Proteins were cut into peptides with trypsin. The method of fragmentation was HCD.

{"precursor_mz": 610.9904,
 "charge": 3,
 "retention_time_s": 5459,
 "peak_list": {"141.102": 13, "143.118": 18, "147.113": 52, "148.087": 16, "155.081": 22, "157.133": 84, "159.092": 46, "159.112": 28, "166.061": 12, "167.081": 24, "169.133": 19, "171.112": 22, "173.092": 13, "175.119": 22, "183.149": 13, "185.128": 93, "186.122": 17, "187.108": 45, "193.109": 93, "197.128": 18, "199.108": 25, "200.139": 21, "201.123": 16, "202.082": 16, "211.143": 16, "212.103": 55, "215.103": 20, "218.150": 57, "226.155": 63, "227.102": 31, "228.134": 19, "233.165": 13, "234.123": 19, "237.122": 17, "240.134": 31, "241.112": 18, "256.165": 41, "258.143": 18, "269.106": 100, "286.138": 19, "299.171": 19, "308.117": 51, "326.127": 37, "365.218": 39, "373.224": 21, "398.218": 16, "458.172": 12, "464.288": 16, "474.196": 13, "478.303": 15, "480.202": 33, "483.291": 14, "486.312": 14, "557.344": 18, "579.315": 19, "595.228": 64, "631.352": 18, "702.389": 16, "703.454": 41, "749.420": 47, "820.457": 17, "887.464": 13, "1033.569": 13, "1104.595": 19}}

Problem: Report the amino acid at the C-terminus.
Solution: K, that is, lysine.

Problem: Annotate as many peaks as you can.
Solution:
147.113 → y1
218.150 → y2
365.218 → y3
464.288 → y4
579.315 → y5
749.420 → y7
820.457 → y8
185.128 → b2
256.165 → b3
483.291 → b5
200.139 → y2-H2O
201.123 → y2-NH3
157.133 → a2
286.138 → int. GLD
299.171 → int. ALN

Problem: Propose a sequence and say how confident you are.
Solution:
#1 LAALNPESNTAGLDVFAK, probability 99%

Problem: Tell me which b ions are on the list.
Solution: b2, b3 and b5.

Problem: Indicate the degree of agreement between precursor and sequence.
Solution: Expected m/z 610.9914; deviation -1.6 ppm.